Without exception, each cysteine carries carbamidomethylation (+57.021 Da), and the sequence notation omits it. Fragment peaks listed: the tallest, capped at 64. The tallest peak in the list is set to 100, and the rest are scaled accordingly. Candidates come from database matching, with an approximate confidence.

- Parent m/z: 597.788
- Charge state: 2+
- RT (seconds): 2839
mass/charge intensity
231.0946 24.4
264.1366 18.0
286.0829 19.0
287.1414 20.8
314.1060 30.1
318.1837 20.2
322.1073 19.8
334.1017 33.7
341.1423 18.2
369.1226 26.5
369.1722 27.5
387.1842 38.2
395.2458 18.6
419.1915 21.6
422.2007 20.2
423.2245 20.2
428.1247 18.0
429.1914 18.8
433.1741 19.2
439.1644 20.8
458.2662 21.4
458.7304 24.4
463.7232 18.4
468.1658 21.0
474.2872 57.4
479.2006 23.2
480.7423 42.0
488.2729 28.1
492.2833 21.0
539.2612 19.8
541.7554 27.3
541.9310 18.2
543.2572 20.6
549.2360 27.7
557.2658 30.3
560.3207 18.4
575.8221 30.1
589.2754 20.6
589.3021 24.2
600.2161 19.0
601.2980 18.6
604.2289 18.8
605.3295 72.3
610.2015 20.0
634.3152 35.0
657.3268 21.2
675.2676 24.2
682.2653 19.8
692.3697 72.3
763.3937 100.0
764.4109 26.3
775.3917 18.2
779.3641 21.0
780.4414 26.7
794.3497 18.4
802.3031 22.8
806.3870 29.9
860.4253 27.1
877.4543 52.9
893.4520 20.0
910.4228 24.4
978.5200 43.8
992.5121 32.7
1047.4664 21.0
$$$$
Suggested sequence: SETNASMDLVK
Confidence: 99%
Elemental formula: C48H83N13O20S | Calculated mass: 1193.5598 Da | Cleavages seen: 5 of 10 | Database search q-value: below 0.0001 | Protein match: Elongation factor Ts, mitochondrial (tsf1, Q9HGL5) | Protein positions: 42-52 | Protein's organism: Schizosaccharomyces pombe
Fragment ions: y(4) (474.2872) | y(9)-H2O(2+) (480.7423) | parent-NH3(2+) (589.2754) | y(5) (605.3295) | y(6) (692.3697) | y(7) (763.3937) | y(8)-NH3 (860.4253) | y(8) (877.4543)

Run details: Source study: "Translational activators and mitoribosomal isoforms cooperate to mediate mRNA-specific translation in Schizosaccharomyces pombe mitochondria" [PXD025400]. Sample species: Schizosaccharomyces pombe 927. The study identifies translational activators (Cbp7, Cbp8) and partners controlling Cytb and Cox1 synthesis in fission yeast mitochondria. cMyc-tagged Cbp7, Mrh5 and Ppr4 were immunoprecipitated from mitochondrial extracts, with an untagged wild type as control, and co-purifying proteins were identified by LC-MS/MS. Anti-cMyc immunoprecipitation from mitochondria (Mg2+), short SDS-PAGE migration, Coomassie staining, in-gel trypsin digestion; nanoElute C18 Aurora column 100 min gradient, timsTOF Pro PASEF DDA, m/z 100-1700. Sample conditions: material: mitochondria; extract: anti-cMyc immunoprecipitate. The proteins underwent trypsin digestion. The instrument was timsTOF Pro.